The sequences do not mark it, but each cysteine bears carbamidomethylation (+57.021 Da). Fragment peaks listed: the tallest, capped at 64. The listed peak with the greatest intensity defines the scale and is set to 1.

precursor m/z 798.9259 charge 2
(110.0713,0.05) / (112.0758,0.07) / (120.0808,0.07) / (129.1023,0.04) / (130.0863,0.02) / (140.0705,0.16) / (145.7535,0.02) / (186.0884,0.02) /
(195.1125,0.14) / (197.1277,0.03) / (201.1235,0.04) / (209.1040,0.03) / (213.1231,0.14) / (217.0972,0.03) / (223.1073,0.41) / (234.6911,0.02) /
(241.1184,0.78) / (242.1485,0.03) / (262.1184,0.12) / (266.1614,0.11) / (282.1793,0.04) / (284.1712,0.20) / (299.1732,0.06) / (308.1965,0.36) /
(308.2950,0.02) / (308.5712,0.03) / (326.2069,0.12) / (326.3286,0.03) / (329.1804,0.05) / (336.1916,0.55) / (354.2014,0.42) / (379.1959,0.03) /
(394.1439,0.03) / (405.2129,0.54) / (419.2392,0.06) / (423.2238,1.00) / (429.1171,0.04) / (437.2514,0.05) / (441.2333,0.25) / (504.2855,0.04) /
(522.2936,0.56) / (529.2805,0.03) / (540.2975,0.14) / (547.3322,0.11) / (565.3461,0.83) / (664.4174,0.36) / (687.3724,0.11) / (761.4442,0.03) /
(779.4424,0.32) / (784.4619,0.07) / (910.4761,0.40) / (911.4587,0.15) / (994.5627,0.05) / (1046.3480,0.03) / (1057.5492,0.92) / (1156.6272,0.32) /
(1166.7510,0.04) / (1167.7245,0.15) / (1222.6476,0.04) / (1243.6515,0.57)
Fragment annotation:
110.0713	imm H
112.0758	a1
120.0808	imm F
129.1023	y1-H2O
130.0863	y1-NH3
140.0705	b1
197.1277	int VP
201.1235	int LS
209.1040	int AH
213.1231	a2
223.1073	b2-H2O
241.1184	b2
266.1614	y2-H2O
282.1793	int PLA
284.1712	y2
326.2069	a3
336.1916	b3-H2O
354.2014	b3
394.1439	int FMD
419.2392	int PLAH
423.2238	b4-H2O
441.2333	b4
522.2936	b5-H2O
529.2805	y9²⁺
540.2975	b5
565.3461	y5
664.4174	y6
687.3724	b6
779.4424	y7
910.4761	y8
1057.5492	y9
1156.6272	y10
1243.6515	y11
First choice: [Acetyl]-PTLSVFMDVPLAHK
Confidence: very strong, 99%
Other contenders: none close
Elemental formula: C74H117N17O20S
Monoisotopic mass: 1595.8382 Da
Source protein: Putative aspartate aminotransferase, cytoplasmic 2 (GOT1L1, Q8NHS2)
Observed mass: 1595.837 Da

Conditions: Species sampled: Homo sapiens. Digestion enzyme: trypsin. Fragmentation used: HCD.